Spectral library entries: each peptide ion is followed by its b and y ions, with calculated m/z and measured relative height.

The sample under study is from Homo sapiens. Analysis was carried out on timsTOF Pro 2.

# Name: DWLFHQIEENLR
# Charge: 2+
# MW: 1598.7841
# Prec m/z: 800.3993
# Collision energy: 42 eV
m/z, height, annotation
302.114, 511, b2
415.198, 346, b3
562.266, 414, b4
660.331, 744, y5
699.325, 1000, b5
773.415, 331, y6
827.383, 526, b6
901.474, 602, y7
940.468, 496, b7
1038.533, 323, y8
1185.601, 150, y9
1198.553, 158, b9
1312.596, 466, b10

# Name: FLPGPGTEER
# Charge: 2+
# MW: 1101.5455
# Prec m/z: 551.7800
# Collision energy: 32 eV
m/z, height, annotation
261.160, 251, b2
304.162, 448, y2
433.204, 706, y3
591.273, 411, y5
688.326, 356, y6
745.348, 448, y7
799.398, 239, b8
842.400, 1000, y8

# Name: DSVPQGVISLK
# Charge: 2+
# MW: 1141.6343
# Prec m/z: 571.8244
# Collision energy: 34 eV
m/z, height, annotation
302.135, 312, b3
347.229, 78, y3
559.381, 610, y5
616.403, 1000, y6
744.461, 262, y7
841.514, 575, y8

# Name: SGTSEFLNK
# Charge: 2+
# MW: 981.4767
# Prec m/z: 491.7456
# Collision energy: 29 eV
m/z, height, annotation
374.240, 648, y3
521.308, 670, y4
609.251, 636, b6
650.351, 693, y5
737.383, 1000, y6
836.378, 807, b8
838.430, 682, y7
895.452, 898, y8

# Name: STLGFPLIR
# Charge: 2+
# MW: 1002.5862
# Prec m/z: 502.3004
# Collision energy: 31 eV
m/z, height, annotation
359.193, 448, b4
498.340, 538, y4
645.408, 331, y5
702.430, 800, y6
815.514, 1000, y7

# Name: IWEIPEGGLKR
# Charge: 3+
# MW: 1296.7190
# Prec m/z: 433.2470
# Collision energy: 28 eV
m/z, height, annotation
300.171, 266, b2
303.214, 429, y2
378.722, 1000, y7++
429.213, 508, b3
530.341, 412, y5
659.383, 311, y6
756.436, 932, y7
869.520, 475, y8
998.563, 299, y9

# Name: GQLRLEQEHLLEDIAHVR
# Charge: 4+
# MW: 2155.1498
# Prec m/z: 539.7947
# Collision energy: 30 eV
m/z, height, annotation
206.127, 474, y3++
241.645, 561, y4++
274.187, 209, y2
411.246, 474, y3
420.222, 324, y7++
482.283, 1000, y4
533.306, 340, y9++
546.283, 249, b9++
595.367, 229, y5
601.836, 221, y10++
602.825, 470, b10++
659.367, 502, b11++
697.399, 265, b6
710.394, 198, y6
723.889, 308, b12++
781.402, 427, b13++
825.458, 296, b7
837.944, 166, b14++
839.437, 206, y7
952.521, 91, y8
954.500, 344, b8
1065.605, 221, y9
1091.559, 194, b9